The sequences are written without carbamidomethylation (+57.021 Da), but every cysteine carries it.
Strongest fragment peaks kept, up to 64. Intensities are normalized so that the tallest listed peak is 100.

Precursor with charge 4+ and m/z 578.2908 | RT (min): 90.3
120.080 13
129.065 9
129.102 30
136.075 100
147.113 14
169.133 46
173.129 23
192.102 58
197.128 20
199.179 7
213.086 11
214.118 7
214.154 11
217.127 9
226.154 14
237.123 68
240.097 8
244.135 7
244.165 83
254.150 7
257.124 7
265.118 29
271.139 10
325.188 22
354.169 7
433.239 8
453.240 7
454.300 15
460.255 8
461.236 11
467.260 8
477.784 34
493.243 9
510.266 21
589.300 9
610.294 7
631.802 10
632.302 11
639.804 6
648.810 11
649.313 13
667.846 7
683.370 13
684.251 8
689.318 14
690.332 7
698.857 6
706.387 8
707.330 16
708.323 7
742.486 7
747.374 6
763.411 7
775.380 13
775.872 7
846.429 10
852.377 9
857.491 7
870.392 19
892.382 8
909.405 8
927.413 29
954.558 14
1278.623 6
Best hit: YTPVQQGPVGVNVTYGGDPIPK and an aluminium ion in place of three protons (+23.958 Da), position not fixed by the fragments [40%]
Precursor neutral mass: 2309.134 Da
Marked peaks: 129.102 is y1-18; 136.075 is Y immonium; 147.113 is y1; 226.154 is y2-18; 237.123 is a2; 244.165 is y2; 254.150 is int. GPV; 265.118 is b2; 271.139 is int. GVN; 325.188 is int. PVQ; 354.169 is y7^2+; 454.300 is y4; 461.236 is b4; 467.260 is int. PVGVN; 510.266 is int. PVQQG; 589.300 is b5; 632.302 is y6-18; 689.318 is y7-18; 707.330 is y7; 852.377 is y8-18; 870.392 is y8

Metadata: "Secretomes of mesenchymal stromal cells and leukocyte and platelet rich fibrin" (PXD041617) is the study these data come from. The sample analysed here came from Homo sapiens. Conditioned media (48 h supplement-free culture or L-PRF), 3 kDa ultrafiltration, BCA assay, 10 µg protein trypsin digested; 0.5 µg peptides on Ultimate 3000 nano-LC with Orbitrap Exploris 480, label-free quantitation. Sample details: material: L-PRF conditioned medium; extract: conditioned medium, 3 kDa ultrafiltration. Protease used: trypsin. Precursors were fragmented using HCD.